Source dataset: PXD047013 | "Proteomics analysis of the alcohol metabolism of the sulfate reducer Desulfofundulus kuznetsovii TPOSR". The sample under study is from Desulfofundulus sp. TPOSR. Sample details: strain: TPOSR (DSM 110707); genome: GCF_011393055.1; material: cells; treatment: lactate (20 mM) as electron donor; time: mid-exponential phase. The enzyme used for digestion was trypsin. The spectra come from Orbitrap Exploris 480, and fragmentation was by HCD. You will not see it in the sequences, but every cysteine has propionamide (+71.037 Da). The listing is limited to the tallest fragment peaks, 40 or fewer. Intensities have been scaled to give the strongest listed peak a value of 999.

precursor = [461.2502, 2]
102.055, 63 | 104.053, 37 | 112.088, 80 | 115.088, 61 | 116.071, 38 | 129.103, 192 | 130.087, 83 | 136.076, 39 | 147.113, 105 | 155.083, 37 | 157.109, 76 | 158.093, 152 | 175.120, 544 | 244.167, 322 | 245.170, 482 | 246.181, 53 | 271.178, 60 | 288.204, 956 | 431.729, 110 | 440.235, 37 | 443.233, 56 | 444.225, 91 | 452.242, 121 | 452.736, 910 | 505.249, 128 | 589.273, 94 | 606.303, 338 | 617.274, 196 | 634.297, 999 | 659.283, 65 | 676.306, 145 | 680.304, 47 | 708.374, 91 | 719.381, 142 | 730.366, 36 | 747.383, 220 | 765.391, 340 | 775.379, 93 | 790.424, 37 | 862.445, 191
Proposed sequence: RGYQEIR (high, 99%)
Chemical formula: C39H64N14O12
Theoretical neutral mass: 920.4828 Da
Mass error: +3.3 ppm
Share of listed intensity explained: 68%
Backbone bonds with an ion: 5 of 6
Neutral mass: 920.486 Da
Marked peaks:
175.120 → y1
288.204 → y2
708.374 → y5
765.391 → y6
505.249 → b4
634.297 → b5
747.383 → b6
157.109 → y1-H2O
158.093 → y1-NH3
271.178 → y2-NH3
617.274 → b5-NH3
606.303 → a5
452.242 → parent-H2O^2+
452.736 → parent-NH3^2+
102.055 → immonium E
112.088 → immonium R-NH3
136.076 → immonium Y